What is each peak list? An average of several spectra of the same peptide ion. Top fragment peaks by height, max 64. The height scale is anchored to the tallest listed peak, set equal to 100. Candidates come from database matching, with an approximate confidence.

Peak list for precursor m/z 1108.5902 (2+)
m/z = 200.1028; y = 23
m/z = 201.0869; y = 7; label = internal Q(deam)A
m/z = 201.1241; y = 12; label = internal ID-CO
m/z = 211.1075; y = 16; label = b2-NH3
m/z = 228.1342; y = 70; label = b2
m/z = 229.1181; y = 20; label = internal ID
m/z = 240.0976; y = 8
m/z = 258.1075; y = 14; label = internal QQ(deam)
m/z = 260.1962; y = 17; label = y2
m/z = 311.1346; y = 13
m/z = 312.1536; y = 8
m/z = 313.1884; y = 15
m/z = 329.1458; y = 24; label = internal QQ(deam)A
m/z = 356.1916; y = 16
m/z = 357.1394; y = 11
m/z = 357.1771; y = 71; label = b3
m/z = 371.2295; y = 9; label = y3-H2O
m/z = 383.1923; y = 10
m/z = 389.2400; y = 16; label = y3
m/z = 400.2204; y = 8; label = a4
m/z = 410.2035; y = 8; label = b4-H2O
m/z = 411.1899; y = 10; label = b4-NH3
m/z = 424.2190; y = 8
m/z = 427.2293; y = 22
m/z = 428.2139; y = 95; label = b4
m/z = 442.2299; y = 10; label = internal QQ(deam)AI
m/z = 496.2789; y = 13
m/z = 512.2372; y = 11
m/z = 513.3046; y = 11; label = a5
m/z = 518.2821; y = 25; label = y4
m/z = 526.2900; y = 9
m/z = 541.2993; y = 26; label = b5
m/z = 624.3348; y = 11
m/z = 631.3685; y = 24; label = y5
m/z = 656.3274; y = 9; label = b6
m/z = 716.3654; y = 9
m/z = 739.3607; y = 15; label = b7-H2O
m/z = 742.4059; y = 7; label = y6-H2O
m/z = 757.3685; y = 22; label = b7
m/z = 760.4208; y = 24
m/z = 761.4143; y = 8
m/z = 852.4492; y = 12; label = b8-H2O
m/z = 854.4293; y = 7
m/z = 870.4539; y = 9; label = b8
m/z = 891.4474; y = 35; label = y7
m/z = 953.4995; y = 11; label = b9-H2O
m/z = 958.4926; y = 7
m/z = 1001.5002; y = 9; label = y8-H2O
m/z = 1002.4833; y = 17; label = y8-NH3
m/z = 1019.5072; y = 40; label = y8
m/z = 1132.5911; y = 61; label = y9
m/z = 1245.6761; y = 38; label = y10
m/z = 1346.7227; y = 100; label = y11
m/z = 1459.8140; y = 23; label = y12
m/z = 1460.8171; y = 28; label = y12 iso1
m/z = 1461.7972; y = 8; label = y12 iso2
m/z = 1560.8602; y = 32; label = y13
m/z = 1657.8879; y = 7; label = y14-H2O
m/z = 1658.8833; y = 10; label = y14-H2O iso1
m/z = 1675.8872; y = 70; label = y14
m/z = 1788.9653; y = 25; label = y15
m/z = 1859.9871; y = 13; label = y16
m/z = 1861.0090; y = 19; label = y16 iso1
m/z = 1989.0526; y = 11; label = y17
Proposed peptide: VQQ(deam)AIDTITLLQMEIEELK
Certainty: 0.95
Not ruled out: VQ(deam)QAIDTITLLQMEIEELK, probability 0.05
Formula: C97H166N22O34S | Monoisotopic mass: 2215.1658 Da | Organism: Escherichia coli | Order not shown by the fragments: V1-Q2, M13-E14, L18-K19

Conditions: Organism: Escherichia coli. Spectra were acquired by HCD fragmentation.